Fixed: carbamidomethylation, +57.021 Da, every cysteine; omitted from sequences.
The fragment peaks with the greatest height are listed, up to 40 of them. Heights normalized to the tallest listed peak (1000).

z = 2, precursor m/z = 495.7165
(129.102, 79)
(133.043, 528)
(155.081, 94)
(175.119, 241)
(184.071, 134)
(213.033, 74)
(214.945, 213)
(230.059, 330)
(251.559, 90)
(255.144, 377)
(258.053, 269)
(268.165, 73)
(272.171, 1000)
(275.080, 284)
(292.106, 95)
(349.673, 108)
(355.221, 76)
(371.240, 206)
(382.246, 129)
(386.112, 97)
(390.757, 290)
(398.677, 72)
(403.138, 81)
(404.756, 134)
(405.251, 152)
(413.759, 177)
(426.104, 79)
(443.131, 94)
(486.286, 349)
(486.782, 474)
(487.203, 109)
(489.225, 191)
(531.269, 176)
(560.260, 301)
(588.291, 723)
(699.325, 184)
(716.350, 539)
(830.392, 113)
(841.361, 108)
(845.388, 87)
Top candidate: CNQGCVPR
Estimated confidence: firm, 99%
Other candidates: none in contention
Chemical formula: C37H63N15O13S2
Theoretical neutral mass: 989.4171 Da
Matched intensity: 56%
Backbone bonds with an ion: 7 of 7
Source protein: CUB and zona pellucida-like domain-containing protein 1 (Cuzd1, P70412)
Protein positions: 512-519
Organism: Mus musculus
Precursor neutral mass: 989.418 Da
Residues whose order the peaks leave open: none
Annotated peaks: y1 = 175.119, y2 = 272.171, y3 = 371.240, y4 = 531.269, y5 = 588.291, y6 = 716.350, y7 = 830.392, b2 = 275.080, b3 = 403.138, y2-NH3 = 255.144, y6-NH3 = 699.325, b2-NH3 = 258.053, b3-NH3 = 386.112, b4-NH3 = 443.131, a1 = 133.043, precursor-NH3^2 = 487.203

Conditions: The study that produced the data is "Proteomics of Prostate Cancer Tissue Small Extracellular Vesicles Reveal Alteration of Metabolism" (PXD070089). Sample organism: Mus musculus. Sample details: material: prostate tissue small extracellular vesicles; extract: ultracentrifugation with iodixanol density cushion. The peptides come from proteins digested with trypsin. Instrument: Q Exactive HF, HCD.